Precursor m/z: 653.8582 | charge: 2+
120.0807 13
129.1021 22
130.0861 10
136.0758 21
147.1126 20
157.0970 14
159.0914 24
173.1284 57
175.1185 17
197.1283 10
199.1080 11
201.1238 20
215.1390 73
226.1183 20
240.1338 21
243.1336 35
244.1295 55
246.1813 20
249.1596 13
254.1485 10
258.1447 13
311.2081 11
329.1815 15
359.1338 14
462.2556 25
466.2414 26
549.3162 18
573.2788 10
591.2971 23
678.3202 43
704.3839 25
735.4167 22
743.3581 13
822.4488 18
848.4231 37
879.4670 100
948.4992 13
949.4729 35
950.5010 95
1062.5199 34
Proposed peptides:
#1 VGSLAGSSVFLNR (near certain, 99%)
Chemical formula: C57H95N17O18; Calculated mass: 1305.7041 Da; Precursor error: -1.7 ppm; Explained intensity: 41%; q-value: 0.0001; Protein: Metal transporter CNNM1 (CNNM1, Q9NRU3); Protein positions: 716-728; Taxon: Homo sapiens; Neutral mass: 1305.702 Da; Residues the ladder does not order: V1-G2, S8-V9, F10-N12
Fragment matches: 879.4670 is y8+ | 950.5010 is y9+ | 244.1295 is b3+ | 735.4167 is y6+ | 129.1021 is a2+ | 240.1338 is int. GSL-H2O | 226.1183 is b3-H2O+ | 822.4488 is y7+ | 549.3162 is y4+ | 175.1185 is y1+ | 329.1815 is int. GSLA | 157.0970 is b2+ | 120.0807 is Imm-F | 258.1447 is int. GSL

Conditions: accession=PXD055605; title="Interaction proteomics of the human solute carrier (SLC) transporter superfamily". Source organism: Homo sapiens. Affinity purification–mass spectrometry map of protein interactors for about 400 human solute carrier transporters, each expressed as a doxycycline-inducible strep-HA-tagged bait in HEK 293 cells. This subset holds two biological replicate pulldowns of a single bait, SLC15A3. Experimental condition: strain: HEK 293 Jump In T-REx; material: cells; genotype: overexpression of strep-HA-tagged SLC15A3; treatment: doxycycline induction; dose: 1 µg/mL doxycycline; time: 24 h induction; medium: high-glucose DMEM with 10% FBS; extract: StrepTactin affinity purification. The digesting enzyme was trypsin. Fragment spectra were generated by HCD and measured on Q Exactive.